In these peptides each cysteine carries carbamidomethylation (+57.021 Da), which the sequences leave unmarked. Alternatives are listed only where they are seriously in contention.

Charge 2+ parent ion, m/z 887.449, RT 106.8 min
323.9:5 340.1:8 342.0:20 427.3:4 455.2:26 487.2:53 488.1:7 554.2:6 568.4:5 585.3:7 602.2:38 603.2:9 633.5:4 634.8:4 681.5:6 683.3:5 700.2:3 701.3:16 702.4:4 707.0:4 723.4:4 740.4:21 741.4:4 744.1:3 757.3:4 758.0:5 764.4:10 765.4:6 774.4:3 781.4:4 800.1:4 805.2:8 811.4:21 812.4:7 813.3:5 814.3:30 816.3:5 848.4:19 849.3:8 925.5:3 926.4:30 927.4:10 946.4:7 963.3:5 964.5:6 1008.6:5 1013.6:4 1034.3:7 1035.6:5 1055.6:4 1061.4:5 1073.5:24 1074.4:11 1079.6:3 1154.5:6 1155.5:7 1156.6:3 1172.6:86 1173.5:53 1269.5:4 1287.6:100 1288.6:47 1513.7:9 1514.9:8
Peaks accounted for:
487.2  y4
602.2  y5 +D
701.3  y6 +V
848.4  y7 +F
774.4  y14 2+
342.0  b3 +LLD
740.4  b7
811.4  b8 +A
926.4  b9 +D
1073.5  b10 +F
1172.6  b11 +V
1287.6  b12 +D
1513.7  b14 +PE
814.3  b15 2+ +I
683.3  y6-H2O
723.4  b7-NH3
1055.6  b10-H2O
1154.5  b11-H2O
1155.5  b11-NH3
488.1  y4 isotope
603.2  y5 isotope
702.4  y6 isotope
741.4  b7 isotope
812.4  b8 isotope
849.3  y7 isotope
927.4  b9 isotope
1074.4  b10 isotope
1156.6  b11-NH3 isotope
1173.5  b11 isotope
1288.6  b12 isotope
1514.9  b14 isotope
Call: LLDGKNVADFVDPEIE
How sure: 0.99
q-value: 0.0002
From protein: Probable nucleolar GTP-binding protein 1 (nog1, O94659)
Position in protein: 435-450
Neutral mass: 1772.883 Da

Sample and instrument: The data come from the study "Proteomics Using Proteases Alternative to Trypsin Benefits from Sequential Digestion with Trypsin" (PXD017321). Sample: Schizosaccharomyces pombe OY26. The study compares proteases alternative to trypsin (elastase, AspN, GluC, chymotrypsin, proteinase K), alone or in sequential digestion with trypsin, for protein identification and sequence coverage in fission yeast whole cell lysates. The runs deposited here are replicate digests of one lysate with AspN or GluC. The sample: strain: oy26; material: whole cell lysate; extract: in-gel digest with GluC. The peptides come from proteins digested with Glu-C. Instrument: LTQ Orbitrap Elite; fragmentation: CID. Expect fragment mass errors of up to 0.5 m/z.